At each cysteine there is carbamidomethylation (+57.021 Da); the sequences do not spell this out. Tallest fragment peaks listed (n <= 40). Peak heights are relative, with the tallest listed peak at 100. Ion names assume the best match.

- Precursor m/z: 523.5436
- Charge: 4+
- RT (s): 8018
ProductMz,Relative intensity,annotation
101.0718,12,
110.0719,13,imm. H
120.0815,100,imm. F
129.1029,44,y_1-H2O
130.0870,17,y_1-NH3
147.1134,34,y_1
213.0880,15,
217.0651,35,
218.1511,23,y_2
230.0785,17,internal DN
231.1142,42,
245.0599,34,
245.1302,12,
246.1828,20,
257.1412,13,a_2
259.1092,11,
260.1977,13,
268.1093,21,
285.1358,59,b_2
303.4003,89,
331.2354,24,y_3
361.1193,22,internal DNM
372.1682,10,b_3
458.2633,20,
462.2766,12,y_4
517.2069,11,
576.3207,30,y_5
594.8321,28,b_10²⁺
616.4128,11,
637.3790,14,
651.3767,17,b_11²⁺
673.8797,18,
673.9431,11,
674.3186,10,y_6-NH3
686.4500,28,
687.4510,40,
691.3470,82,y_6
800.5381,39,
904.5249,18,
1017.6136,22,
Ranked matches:
1. FHSLKPHLLDIVDNMLAK: 99%
Elemental formula: C96H155N25O25S | Share of listed intensity explained: 51% | Bond coverage: 10 of 17 | Protein: AT21416p (Past1, Q8T8W3) | Protein positions: 374-391 | Organism: Drosophila melanogaster | Observed mass: 2090.145 Da | Residues whose order the peaks leave open: F1-H2, L4-D10

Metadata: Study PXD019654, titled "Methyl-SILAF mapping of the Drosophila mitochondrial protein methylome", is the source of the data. Sample source (organism): Drosophila melanogaster. Digestion: trypsin. Fragmented by HCD.